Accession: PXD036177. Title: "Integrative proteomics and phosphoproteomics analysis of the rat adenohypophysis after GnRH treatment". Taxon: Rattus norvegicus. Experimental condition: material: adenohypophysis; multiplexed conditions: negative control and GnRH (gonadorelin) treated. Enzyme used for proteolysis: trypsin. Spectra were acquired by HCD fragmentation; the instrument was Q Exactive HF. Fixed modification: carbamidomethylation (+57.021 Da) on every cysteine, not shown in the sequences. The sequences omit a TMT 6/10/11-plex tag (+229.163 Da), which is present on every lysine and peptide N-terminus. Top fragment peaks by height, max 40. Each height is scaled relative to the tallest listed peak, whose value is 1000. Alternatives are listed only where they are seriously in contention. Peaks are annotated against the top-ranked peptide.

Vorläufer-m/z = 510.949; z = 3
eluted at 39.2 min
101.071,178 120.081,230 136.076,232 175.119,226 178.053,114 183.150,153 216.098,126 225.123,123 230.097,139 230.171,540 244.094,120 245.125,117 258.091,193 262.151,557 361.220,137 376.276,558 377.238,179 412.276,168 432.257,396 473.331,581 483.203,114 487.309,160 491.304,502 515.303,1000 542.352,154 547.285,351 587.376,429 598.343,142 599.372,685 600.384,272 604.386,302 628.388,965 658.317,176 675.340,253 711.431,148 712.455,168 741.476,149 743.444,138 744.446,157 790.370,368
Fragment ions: 175.119 y1 +R; 262.151 y2 +S; 361.220 y3 +V; 432.257 y4 +A; 547.285 y5 +D; 675.340 y6 +Q; 790.370 y7 +D; 515.303 b3 +VGE; 628.388 b4 +L; 741.476 b5 +L; 245.125 y2-NH3; 658.317 y6-NH3; 487.309 a3; 216.098 int. DQ-CO; 244.094 int. DQ; 101.071 Imm-Q; 230.171 cleaved tag
Top candidate: VGELLDQDAVSR (prob. 0.99)
Modifications: only the fixed ones | Elemental formula: C62[13C]4H112N17[15N]O23 | Monoisotopic mass: 1529.8252 Da | Explained intensity: 50% | Source protein: ADP-ribosylhydrolase ARH3 (Adprs, F7FP45) | Location: 255-266 | Protein's organism: Rattus norvegicus | Measured neutral mass: 1529.825 Da | Order not shown by the fragments: V1-E3